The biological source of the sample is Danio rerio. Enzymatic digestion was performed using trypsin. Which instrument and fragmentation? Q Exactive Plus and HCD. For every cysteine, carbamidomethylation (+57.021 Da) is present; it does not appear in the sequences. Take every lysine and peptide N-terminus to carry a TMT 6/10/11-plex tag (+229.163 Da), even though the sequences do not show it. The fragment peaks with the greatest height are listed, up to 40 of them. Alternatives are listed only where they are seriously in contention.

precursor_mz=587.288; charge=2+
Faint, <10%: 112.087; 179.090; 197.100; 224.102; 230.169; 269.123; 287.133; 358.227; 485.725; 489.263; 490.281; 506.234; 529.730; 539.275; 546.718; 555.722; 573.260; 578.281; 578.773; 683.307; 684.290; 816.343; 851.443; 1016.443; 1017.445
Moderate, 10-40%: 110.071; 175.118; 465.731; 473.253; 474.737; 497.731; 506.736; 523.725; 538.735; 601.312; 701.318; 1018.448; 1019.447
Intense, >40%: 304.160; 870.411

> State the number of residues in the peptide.
The peptide is 8 residues long.

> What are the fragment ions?
m/z 175.118: y1
m/z 304.160: y2
m/z 573.260: y5
m/z 287.133: y5²⁺
m/z 701.318: y6
m/z 816.343: y7
m/z 358.227: b1
m/z 473.253: b2
m/z 601.312: b3
m/z 870.411: b6
m/z 683.307: y6-H2O
m/z 684.290: y6-NH3
m/z 578.281: precursor-H2O²⁺
m/z 578.773: precursor-NH3²⁺
m/z 112.087: imm R-NH3
m/z 230.169: intact tag

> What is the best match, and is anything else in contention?
1) QDQPGDER (high)